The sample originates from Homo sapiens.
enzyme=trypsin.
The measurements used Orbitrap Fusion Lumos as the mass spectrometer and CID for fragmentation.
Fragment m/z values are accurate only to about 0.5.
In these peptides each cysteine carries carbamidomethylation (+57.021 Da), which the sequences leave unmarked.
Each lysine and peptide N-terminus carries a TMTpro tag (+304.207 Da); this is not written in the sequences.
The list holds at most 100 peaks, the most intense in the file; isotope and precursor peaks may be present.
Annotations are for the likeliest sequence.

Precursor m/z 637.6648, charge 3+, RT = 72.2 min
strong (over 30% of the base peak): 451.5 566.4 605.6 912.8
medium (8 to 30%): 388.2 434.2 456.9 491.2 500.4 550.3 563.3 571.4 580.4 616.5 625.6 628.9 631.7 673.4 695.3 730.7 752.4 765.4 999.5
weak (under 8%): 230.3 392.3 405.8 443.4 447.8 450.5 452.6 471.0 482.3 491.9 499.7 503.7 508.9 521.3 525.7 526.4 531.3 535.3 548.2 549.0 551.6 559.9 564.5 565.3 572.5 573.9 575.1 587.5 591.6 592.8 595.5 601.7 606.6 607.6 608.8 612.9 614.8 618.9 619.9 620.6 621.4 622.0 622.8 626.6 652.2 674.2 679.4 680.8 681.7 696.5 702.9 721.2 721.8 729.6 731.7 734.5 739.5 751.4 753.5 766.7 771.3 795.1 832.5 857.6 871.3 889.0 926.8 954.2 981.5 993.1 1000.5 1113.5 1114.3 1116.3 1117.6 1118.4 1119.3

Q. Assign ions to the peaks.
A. y1+ 451.5; y2+ 566.4; b5+ or y5+ 912.8; b9++ 673.4; y5++ or b5++ 456.9; y6++ or b6++ 500.4; y4+ 752.4; b10++ 730.7; b4+ 765.4; parent-H2O+++ 631.7; b7-H2O++ 571.4; y6+ or b6+ 999.5; y3+ 695.3; b7++ 580.4; y1-NH3+ 434.2; y6-H2O++ or b6-H2O++ 491.2; y7++ 573.9; b1+ 392.3; y3+ iso1 696.5; y4+ iso1 753.5; y1+ iso1 452.6

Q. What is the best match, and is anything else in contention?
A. SPYLFSCGEDK 0.99

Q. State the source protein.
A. Pleiotropic regulator 1 (PLRG1, O43660), residues 258 to 268.

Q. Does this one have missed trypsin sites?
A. Count: 0.